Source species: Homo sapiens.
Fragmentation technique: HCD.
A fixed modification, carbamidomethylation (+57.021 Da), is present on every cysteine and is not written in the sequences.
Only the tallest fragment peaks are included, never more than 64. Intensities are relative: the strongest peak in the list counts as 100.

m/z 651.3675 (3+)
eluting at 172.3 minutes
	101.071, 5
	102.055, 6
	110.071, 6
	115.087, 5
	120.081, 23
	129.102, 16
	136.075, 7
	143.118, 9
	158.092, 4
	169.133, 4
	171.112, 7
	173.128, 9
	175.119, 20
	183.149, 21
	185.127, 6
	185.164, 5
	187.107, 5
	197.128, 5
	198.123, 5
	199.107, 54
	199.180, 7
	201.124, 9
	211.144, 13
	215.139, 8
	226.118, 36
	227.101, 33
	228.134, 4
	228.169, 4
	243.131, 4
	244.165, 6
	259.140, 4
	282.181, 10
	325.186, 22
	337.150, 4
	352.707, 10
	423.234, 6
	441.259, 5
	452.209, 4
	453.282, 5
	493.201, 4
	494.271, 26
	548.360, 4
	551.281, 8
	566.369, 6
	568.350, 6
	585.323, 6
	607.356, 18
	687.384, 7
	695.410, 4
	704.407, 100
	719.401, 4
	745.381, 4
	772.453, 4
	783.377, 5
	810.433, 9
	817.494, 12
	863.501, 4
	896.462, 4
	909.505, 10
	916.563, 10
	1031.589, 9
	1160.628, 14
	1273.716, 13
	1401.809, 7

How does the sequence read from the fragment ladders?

Precursor at m/z 651.3675 and 3+, hence neutral mass 1951.081 Da.

y-ion ladder, read starting at the C-terminus, from H2O plus a proton (19.018):
y1 175.119: +156.101 = R
y3 423.234: +248.115 = a gap, perhaps F + T
y4 494.271: +71.037 = A
y5 607.356: +113.085 = L/I
y6 704.407: +97.051 = P
y7 817.494: +113.087 = L/I
y8 916.563: +99.069 = V
y9 1031.589: +115.026 = D
y10 1160.628: +129.039 = E
y11 1273.716: +113.088 = L/I
y12 1401.809: +128.093 = K
Delta (MH+ - last y): 550.28 = a gap that this step does not resolve

Take a proton (1.007) as the start and read the b series from the N-terminus:
b2 227.101: +226.094 = a gap, perhaps E + P
b4 452.209: +225.108 = a gap, perhaps P + Q
b5 551.281: +99.072 = V

From these steps alone: <gap 226.094><gap 225.108>VKLEDVLPLA<gap 248.115>R. Read L as L or I.

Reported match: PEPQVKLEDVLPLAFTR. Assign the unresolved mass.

- PE: calculated 226.095, observed 226.094
- PQ: calculated 225.111, observed 225.108
- FT: calculated 248.116, observed 248.115
Whole peptide: calculated 1951.078 Da, measured 1951.081.

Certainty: 0.99
Explained peaks: 175.119: y1; 423.234: y3; 494.271: y4; 607.356: y5; 704.407: y6; 352.707: y6^2+; 817.494: y7; 916.563: y8; 1031.589: y9; 1160.628: y10; 1273.716: y11; 1401.809: y12; 863.501: y15^2+; 227.101: b2; 452.209: b4; 551.281: b5; 158.092: y1-NH3; 259.140: y2-NH3; 687.384: y6-NH3; 199.107: a2; 183.149: int LP-CO; 185.127: int LA; 198.123: int PQ-CO; 211.144: int LP; 215.139: int LE-CO; 226.118: int PQ; 228.134: int QV; 228.169: int VK; 243.131: int LE; 282.181: int PLA; 325.186: int PQV; 453.282: int PQVK; 566.369: int PQVKL; 695.410: int PQVKLE; 101.071: imm Q; 102.055: imm E; 120.081: imm F